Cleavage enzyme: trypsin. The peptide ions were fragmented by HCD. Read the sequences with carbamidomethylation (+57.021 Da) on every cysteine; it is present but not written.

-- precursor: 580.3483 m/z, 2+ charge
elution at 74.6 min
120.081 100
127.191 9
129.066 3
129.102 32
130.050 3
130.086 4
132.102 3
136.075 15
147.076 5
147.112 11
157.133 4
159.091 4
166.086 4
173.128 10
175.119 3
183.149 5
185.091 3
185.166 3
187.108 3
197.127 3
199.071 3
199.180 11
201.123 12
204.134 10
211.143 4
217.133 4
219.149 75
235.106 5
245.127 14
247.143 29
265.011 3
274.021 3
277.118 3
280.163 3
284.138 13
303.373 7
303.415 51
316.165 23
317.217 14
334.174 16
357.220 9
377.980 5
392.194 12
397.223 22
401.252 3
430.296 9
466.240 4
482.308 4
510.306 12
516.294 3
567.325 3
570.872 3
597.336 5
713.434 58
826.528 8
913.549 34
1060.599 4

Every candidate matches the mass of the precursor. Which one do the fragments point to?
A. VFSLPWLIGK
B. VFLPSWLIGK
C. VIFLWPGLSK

A, namely VFSLPWLIGK.

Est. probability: 0.99
Fragment ions: imm(F) 120.08 | y_1-H2O 129.10 | y_1-NH3 130.09 | y_1 147.11 | imm(W) 159.09 | int(SL-CO) 173.13 | int(LP-CO) 183.15 | y_2-NH3 187.11 | int(SL) 201.12 | y_2 204.13 | int(LP) 211.14 | a_2 219.15 | int(FS) 235.11 | b_2 247.14 | int(PW) 284.14 | b_3-H2O 316.17 | y_3 317.22 | b_3 334.17 | y_6 2+ 357.22 | int(LPW) 397.22 | y_4 430.30 | int(LPWL) 510.31 | int(PWLIG) 567.33 | y_6 713.43 | y_7 826.53 | y_8 913.55 | y_9 1060.60